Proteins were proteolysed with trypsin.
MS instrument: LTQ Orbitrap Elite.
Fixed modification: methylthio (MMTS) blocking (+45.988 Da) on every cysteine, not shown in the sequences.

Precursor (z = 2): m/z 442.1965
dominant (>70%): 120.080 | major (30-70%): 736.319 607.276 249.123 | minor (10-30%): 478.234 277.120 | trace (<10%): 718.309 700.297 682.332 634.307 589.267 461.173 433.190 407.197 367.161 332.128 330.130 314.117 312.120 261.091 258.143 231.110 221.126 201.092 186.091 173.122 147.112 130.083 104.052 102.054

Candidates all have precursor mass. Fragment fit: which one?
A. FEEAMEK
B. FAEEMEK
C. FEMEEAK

Select A (FEEAMEK).

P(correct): 99%
Ion assignments: y1 (147.112), y3 (407.197), y4 (478.234), y5 (607.276), y6 (736.319), b2 (277.120), y2-18 (258.143), y4-17^2 (231.110), y5-18 (589.267), y6-18 (718.309), a2 (249.123), p-18^2 (433.190), internal ME (261.091), internal EEA-18 (312.120), internal EAM-18 (314.117), internal EEA (330.130), internal EAM (332.128), internal EEAM (461.173), immonium E (102.054), immonium M (104.052), immonium F (120.080)